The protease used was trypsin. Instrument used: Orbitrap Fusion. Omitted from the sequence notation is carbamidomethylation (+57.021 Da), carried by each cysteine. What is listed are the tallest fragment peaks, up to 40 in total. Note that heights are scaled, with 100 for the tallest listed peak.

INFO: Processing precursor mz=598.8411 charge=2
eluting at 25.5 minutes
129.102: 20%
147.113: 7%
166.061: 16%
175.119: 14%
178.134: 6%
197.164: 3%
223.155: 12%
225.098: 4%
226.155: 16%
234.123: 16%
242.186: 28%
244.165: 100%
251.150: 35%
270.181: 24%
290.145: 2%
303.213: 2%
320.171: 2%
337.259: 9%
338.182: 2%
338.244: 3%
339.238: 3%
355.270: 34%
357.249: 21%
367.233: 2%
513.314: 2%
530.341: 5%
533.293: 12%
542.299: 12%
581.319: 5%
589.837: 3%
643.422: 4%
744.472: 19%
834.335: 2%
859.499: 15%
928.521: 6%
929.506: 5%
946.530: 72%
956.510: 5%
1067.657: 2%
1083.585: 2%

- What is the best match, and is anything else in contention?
  1. LHSDTINLKR [0.99]

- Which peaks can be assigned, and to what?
  y1 175.119
y2 303.213
y4 530.341
y5 643.422
y6 744.472
y7 859.499
y8 946.530
y9 1083.585
y9(2+) 542.299
b2 251.150
b3 338.182
y4-NH3 513.314
y8-H2O 928.521
y8-NH3 929.506
y9-H2O(2+) 533.293
b3-H2O 320.171
a2 223.155
precursor-H2O(2+) 589.837
internal HS 225.098
internal LK 242.186